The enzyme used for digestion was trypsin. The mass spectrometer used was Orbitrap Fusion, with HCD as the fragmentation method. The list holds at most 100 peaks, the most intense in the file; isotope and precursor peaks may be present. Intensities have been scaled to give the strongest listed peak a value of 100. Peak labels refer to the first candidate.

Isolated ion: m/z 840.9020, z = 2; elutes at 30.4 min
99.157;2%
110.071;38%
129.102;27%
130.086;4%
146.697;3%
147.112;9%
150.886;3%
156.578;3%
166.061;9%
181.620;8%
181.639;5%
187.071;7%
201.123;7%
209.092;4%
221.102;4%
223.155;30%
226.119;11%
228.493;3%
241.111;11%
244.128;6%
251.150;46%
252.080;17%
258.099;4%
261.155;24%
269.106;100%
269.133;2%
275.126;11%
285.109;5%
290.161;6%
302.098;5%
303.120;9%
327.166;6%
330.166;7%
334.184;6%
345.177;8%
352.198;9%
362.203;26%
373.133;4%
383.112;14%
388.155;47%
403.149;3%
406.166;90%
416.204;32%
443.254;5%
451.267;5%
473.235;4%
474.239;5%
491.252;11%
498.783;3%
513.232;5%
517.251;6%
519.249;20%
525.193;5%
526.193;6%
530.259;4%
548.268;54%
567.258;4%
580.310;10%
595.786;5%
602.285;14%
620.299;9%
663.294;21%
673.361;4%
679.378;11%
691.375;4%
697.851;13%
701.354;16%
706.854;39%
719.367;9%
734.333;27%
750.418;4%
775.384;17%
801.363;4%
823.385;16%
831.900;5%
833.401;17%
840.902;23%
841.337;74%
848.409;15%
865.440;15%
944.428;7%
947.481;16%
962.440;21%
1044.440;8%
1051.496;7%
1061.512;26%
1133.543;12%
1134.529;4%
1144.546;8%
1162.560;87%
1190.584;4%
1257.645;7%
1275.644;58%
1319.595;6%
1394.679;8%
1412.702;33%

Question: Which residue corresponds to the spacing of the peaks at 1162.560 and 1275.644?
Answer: The spacing of 113.084 matches leucine or isoleucine (L/I), whose residue mass is 113.084.

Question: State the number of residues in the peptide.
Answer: It has 15 residues.

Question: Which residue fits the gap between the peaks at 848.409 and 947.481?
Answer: Spacing 99.072 -> valine (V), residue mass 99.068.

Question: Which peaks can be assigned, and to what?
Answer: 147.112 [y1] | 261.155 [y2] | 362.203 [y3] | 548.268 [y5] | 663.294 [y6] | 734.333 [y7] | 833.401 [y8] | 962.440 [y9] | 1061.512 [y10] | 1162.560 [y11] | 1275.644 [y12] | 1412.702 [y13] | 706.854 [y13 2+] | 775.384 [y14 2+] | 269.106 [b2] | 406.166 [b3] | 519.249 [b4] | 620.299 [b5] | 719.367 [b6] | 848.409 [b7] | 947.481 [b8] | 474.239 [b8 2+] | 1133.543 [b10] | 595.786 [b11 2+] | 1319.595 [b12] | 129.102 [y1-H2O] | 130.086 [y1-NH3] | 244.128 [y2-NH3] | 345.177 [y3-NH3] | 473.235 [y4-H2O] | 530.259 [y5-H2O] | 944.428 [y9-H2O] | 1144.546 [y11-H2O] | 697.851 [y13-H2O 2+] | 388.155 [b3-H2O] | 602.285 [b5-H2O] | 701.354 [b6-H2O] | 241.111 [a2] | 491.252 [a4] | 691.375 [a6] | 831.900 [parent-H2O 2+] | 840.902 [parent 2+] | 187.071 [int AD] | 201.123 [int TV] | 223.155 [int HL-CO] | 251.150 [int HL] | 275.126 [int HH] | 302.098 [int DGE] | 330.166 [int TVE] | 352.198 [int HLT] | 373.133 [int ADGE] | 403.149 [int DGET] | 443.254 [int LTVE] | 451.267 [int HLTV] | 110.071 [immonium H]

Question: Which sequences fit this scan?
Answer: MHHLTVEVADGETNK, probability 99%

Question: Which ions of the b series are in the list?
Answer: b2, b3, b4, b5, b6, b7, b8, b10, b11 and b12.

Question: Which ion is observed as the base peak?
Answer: The signal at m/z 269.106 corresponds to b2, namely the first 2 residues (MH), charge 1+.